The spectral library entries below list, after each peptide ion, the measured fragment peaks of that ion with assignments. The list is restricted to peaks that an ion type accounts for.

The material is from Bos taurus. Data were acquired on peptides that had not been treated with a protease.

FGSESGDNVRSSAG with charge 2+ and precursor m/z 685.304
120.080	313	immonium F
147.076	47	y2
177.102	54	a2
189.086	38	SE-CO internal
199.070	32	SE-H2O internal
205.096	187	b2
217.081	72	SE internal
256.092	38	GSE-H2O internal
274.102	31	GSE internal
274.117	46	b3-H2O
292.128	123	b3
393.175	42	a4
403.159	100	b4-H2O
421.169	58	b4
477.240	158	y5
490.192	35	b5-H2O
576.305	52	y6
583.257	33	y12++
612.265	37	b12++
690.348	144	y7
805.379	125	y8
862.398	524	y9
931.418	70	y10-H2O
949.430	999	y10
1049.460	36	b10
1060.468	29	y11-H2O
1078.473	285	y11
1147.491	209	y12-H2O
1165.503	233	y12
1204.514	122	y13-H2O
1222.525	326	y13
1369.595	507	precursor
Probability: 99%